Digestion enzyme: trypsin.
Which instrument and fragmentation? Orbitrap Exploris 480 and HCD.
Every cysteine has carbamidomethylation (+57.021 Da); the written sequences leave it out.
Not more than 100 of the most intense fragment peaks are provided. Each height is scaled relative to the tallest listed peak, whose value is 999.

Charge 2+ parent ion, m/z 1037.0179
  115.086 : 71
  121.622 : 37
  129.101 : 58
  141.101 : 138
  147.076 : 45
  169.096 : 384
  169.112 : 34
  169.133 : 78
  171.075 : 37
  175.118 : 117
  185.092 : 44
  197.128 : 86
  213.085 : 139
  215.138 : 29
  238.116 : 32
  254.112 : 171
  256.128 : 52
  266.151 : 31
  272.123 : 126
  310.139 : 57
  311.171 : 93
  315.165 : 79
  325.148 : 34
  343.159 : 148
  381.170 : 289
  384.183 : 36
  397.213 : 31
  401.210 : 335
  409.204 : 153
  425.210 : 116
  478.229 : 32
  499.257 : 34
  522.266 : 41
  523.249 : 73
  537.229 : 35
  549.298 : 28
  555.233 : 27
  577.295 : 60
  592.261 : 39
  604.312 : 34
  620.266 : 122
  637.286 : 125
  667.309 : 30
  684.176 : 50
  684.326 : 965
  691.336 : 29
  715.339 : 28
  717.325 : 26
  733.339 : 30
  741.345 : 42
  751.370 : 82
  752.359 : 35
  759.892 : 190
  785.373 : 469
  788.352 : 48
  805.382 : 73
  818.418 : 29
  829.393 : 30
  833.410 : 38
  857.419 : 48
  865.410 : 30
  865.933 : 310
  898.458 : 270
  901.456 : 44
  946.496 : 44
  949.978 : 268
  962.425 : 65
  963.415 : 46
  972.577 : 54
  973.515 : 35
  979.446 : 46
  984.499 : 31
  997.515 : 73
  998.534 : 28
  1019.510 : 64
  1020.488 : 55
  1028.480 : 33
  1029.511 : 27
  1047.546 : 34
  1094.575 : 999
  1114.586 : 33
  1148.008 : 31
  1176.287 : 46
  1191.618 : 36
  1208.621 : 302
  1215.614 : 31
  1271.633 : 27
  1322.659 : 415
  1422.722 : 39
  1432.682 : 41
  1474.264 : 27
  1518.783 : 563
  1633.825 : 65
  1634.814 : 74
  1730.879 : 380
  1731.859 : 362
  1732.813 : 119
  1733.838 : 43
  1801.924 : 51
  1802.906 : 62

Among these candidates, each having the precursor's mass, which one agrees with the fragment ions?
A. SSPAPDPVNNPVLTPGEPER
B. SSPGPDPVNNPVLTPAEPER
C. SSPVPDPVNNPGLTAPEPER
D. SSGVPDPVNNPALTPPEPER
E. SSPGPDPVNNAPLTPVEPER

The answer is A, SSPAPDPVNNPVLTPGEPER. Count the b and y ions that match: 23 for A, 6 for B, 6 for C, 3 for D and 6 for E.

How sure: 0.99
Peaks accounted for: 1094.575: y10; 684.326: y6; 1518.783: y14; 785.373: y7; 1322.659: y12; 169.096: int. PA; 1730.879: y16; 401.210: y3; 865.933: y16 2+; 1208.621: y11; 898.458: y8; 949.978: y18 2+; 759.892: y14 2+; 254.112: b3-H2O; 409.204: int. PDPV; 343.159: b4; 213.085: int. PD; 141.101: int. PA-CO; 272.123: b3; 637.286: int. PDPVNN; 175.118: y1; 425.210: int. PVNN; 311.171: int. PVN; 197.128: int. PV; 751.370: b8; 315.165: a4; 169.133: int. PV-CO; 997.515: y9; 523.249: int. PDPVN; 1633.825: y15; 962.425: b10-NH3; 577.295: int. PAPDPV; 310.139: int. PDP; 256.128: int. SPA; 1801.924: y17; 857.419: y16-NH3 2+; 979.446: b10; 147.076: a2; 901.456: y17 2+; 185.092: int. SP; 522.266: int. PVNNP; 384.183: y3-NH3; 537.229: b6-H2O; 325.148: b4-H2O; 1028.480: p-NH3 2+; 478.229: int. PAPDP; 238.116: int. SPA-H2O; 984.499: y19-H2O 2+; 667.309: y6-NH3; 733.339: b8-H2O; 865.410: b9; 215.138: int. LT; 1271.633: b13-NH3; 555.233: b6